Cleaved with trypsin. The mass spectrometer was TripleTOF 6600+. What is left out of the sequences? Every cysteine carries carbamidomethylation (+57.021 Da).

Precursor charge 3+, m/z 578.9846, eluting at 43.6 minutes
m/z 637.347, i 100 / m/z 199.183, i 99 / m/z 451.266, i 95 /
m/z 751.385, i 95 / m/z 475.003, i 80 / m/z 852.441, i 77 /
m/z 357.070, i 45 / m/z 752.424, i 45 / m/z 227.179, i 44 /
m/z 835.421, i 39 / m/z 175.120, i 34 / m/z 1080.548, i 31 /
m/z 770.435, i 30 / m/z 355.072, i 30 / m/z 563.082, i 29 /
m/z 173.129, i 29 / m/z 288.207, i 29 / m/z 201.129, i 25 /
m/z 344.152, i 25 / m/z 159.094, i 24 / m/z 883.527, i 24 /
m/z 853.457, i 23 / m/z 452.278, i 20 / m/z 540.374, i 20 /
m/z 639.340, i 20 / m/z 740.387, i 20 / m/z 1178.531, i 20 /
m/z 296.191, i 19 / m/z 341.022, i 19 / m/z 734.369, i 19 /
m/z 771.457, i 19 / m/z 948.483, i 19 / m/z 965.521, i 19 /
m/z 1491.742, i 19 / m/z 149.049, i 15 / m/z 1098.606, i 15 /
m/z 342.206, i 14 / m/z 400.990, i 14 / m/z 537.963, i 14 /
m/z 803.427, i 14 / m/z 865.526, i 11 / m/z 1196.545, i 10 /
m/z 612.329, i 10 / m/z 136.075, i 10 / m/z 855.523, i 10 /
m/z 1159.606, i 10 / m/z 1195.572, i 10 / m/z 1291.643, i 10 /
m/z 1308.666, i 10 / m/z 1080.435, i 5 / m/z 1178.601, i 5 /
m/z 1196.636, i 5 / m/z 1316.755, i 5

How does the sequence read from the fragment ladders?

For precursor m/z 578.9846 and charge 3+: neutral mass 1733.932 Da.

y ions in order from the C-terminus, measured from water plus a proton (19.018):
y1 175.120: +156.102 = R
y2 288.207: +113.087 = L/I
y3 451.266: +163.059 = Y
y4 637.347: +186.081 = W
y5 751.385: +114.038 = N
y6 852.441: +101.056 = T
y7 965.521: +113.080 = L/I
y8 1080.548: +115.027 = D
y9 1195.572: +115.024 = D
y10 1308.666: +113.094 = L/I
Delta (MH+ - last y): 426.27 = a gap that this step does not resolve

b series | from N-terminus | start H+ (1.007):
b2 227.179: +226.172 = maybe L/I + L/I
b? 540.374: +313.195 = a gap that this step does not resolve
b? 770.435: +230.061 = maybe D + D
b? 883.527: +113.092 = L/I
b? 1098.606: +215.079 = a gap that may be N + T, or Q + S (this step gives no order)

Between the cleavages of b 227.179 and y 1308.666, by the precursor mass: 200.10 = a gap that may be L/I + S, or T + V (this step gives no order)

That gives [226.172 Da][200.10 Da]LDDLTNWYLR; these steps do not settle the rest. L stands for leucine or isoleucine, which have the same mass.

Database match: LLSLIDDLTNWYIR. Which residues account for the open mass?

The gap of 226.172 is LL, calculated 226.168.
The gap of 200.10 is SL, calculated 200.116.
The peptide's calculated mass is 1733.935 Da.

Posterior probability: 99%
Fragment annotation: 637.35 y4, 199.18 a2, 451.27 y3, 751.39 y5, 852.44 y6, 752.42 b7-H2O, 227.18 b2, 835.42 y6-NH3, 175.12 y1, 1080.55 y8, 770.44 b7, 288.21 y2, 159.09 immonium W, 883.53 b8, 540.37 b5, 1178.53 y9-NH3, 296.19 b3-H2O, 734.37 y5-NH3, 948.48 y7-NH3, 965.52 y7, 1491.74 y12-NH3, 1098.61 b10, 342.21 LID internal, 136.08 immonium Y, 855.52 a8, 1195.57 y9, 1291.64 y10-NH3, 1308.67 y10